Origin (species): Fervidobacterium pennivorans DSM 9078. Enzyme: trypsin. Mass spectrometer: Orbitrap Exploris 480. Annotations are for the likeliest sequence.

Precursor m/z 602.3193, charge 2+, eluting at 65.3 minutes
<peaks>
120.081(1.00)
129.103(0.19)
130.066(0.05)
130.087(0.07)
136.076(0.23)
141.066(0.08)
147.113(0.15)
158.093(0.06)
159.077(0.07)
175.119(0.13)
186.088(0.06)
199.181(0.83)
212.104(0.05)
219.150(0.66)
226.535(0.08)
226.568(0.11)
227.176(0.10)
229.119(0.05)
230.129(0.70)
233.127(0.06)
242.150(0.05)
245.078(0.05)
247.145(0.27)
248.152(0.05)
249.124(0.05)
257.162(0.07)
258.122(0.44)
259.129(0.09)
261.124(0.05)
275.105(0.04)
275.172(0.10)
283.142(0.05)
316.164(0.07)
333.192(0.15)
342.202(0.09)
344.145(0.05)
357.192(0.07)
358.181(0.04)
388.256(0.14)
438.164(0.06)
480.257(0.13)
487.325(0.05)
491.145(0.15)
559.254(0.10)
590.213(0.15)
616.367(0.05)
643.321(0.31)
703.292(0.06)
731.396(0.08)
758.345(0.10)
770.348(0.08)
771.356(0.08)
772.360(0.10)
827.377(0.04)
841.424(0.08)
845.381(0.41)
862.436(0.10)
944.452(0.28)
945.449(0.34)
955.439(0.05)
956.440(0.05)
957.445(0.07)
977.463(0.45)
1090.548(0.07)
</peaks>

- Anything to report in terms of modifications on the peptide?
  None to report.

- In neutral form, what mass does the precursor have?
  Neutral mass = 2 × (m/z − 1.00728) = 1202.624 Da.

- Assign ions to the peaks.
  [(147.113, "y1 +K"), (275.172, "y2 +Q"), (388.256, "y3 +I"), (487.325, "y4 +V"), (616.367, "y5 +E"), (731.396, "y6 +D"), (862.436, "y7 +M"), (977.463, "y8 +D"), (1090.548, "y9 +I"), (227.176, "b2 +LI"), (342.202, "b3 +D"), (129.103, "y1-H2O"), (130.087, "y1-NH3"), (257.162, "y2-H2O"), (357.192, "y6-H2O++"), (199.181, "a2"), (344.145, "int DEV"), (491.145, "int DMDE")]

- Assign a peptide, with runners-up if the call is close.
  LIDMDEVIQK 0.99

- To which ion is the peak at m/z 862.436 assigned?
  m/z 862.436 is labelled y7, which refers to the last 7 residues (MDEVIQK), charge 1+.

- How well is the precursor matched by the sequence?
  A theoretical m/z of 602.3181 puts the error at +2.0 ppm.

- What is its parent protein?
  ATP-dependent protease ATPase subunit HslU (hslU, H9UA01), residues 257 to 266.

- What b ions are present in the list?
  b2 and b3.